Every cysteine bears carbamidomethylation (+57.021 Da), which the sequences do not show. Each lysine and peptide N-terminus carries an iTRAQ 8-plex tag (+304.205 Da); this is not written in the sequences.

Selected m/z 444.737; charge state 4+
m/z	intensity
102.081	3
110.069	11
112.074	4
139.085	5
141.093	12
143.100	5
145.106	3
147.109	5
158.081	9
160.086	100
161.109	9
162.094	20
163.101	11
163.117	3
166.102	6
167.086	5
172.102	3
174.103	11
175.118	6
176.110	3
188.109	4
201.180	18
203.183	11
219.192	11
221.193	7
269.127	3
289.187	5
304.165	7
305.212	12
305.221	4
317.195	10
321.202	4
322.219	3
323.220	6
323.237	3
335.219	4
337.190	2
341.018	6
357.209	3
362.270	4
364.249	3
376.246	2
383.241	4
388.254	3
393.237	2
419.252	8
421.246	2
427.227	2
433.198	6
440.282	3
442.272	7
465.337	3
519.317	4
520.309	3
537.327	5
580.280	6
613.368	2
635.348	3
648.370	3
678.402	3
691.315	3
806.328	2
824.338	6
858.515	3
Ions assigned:
y1 175.118
y2 304.165
cleaved tag 305.212
b1 419.252
y3 433.198
b2 520.309
y4 580.280
y5-H2O 691.315
y6-H2O 806.328
y6 824.338
Potential peptides: {"NTKDEFEER": "90%"}
Elemental formula: C62[13C]14H122N20[15N]2O26; Calculated monoisotopic mass: 1774.9311 Da; Bond coverage: 7 of 8

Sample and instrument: The material is from Mus musculus. Sample details: material: cultured fibroblast cells; time: 24 h treatment; medium: DMEM with 10% fetal bovine serum; mixed in run: normal NIH-3T3 and Ras-transformed NIH-3T3 cells treated with vehicle (DMSO), geldanamycin, PU-H71 or pochoxime A. The sample was digested using trypsin. Run on TripleTOF 5600.